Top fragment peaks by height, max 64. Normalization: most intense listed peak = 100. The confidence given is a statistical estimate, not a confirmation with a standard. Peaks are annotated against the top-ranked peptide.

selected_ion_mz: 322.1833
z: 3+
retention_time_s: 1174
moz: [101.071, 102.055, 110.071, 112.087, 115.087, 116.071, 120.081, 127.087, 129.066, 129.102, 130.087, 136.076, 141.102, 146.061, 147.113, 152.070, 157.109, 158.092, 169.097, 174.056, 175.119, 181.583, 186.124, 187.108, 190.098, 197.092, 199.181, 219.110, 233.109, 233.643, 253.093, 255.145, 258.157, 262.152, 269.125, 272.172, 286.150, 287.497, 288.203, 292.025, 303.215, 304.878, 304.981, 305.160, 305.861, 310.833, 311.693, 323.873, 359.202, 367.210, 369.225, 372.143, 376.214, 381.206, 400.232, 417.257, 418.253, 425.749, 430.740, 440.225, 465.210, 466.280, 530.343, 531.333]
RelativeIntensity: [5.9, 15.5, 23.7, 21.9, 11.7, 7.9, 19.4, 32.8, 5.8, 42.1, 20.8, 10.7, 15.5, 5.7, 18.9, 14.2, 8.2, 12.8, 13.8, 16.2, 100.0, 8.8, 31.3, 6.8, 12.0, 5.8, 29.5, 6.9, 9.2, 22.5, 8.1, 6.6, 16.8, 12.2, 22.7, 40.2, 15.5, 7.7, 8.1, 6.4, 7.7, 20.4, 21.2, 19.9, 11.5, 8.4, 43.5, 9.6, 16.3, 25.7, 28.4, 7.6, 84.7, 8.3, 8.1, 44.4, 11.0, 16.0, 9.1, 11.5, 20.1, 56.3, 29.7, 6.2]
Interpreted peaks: 175.119 y1+, 272.172 y2+, 369.225 y3+, 466.280 y4+, 233.643 y4++, 311.693 y5++, 376.214 y6++, 425.749 y7++, 157.109 y1-H2O+, 158.092 y1-NH3+, 255.145 y2-NH3+, 367.210 y6-H2O++, 197.092 b2-NH3+, 186.124 a2+, 102.055 imm(E), 112.087 imm(R-NH3)
Best match: NVERPPPR, 99%
PTMs: none; Precursor mass error: +3.2 ppm; Backbone bonds with an ion: 7 of 7; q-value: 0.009; Protein: Vasa intronic protein (101741313, H9JB09); Neutral mass: 963.528 Da

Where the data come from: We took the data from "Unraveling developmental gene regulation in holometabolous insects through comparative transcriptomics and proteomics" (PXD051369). Species: Bombyx mori. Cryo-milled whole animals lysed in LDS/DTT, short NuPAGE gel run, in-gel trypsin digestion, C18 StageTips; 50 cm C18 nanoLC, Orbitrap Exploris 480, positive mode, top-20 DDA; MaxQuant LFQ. Experimental condition: material: whole animal; time: egg, freshly laid (white); stage: egg. The digesting enzyme was trypsin. Note that the data were acquired on Orbitrap Exploris 480 with HCD fragmentation.